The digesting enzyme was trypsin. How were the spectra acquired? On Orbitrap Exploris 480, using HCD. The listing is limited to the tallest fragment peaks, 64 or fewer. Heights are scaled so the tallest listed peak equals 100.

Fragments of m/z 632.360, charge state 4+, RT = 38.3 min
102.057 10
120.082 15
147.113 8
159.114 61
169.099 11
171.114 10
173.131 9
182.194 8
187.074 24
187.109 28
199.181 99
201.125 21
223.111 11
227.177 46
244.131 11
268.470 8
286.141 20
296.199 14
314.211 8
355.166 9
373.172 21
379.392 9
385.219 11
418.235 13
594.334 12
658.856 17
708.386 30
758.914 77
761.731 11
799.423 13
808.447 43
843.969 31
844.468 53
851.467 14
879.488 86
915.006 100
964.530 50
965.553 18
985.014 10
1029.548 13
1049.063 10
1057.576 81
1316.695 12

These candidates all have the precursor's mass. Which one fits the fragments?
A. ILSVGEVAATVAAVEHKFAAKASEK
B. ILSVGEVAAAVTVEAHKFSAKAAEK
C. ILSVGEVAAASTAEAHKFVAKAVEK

Option B, ILSVGEVAAAVTVEAHKFSAKAAEK. Matched fragment ions of the b and y series: 10 for A, 16 for B and 9 for C.

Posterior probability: 99%
Peak assignments: 147.113 y1, 418.235 y4, 851.467 y8, 594.334 y11++, 1316.695 y12, 658.856 y12++, 708.386 y13++, 758.914 y14++, 808.447 y15++, 843.969 y16++, 879.488 y17++, 915.006 y18++, 964.530 y19++, 1057.576 y21++, 227.177 b2, 314.211 b3, 1049.063 y21-NH3++, 296.199 b3-H2O, 199.181 a2, 159.114 SV-CO internal, 169.099 SV-H2O internal, 171.114 VA internal, 173.131 LS-CO internal, 187.074 GE internal, 187.109 SV internal, 201.125 LS internal, 244.131 SVG internal, 286.141 VGE internal, 373.172 SVGE internal, 102.057 Imm-E, 120.082 Imm-F, 844.468 y16++ 13C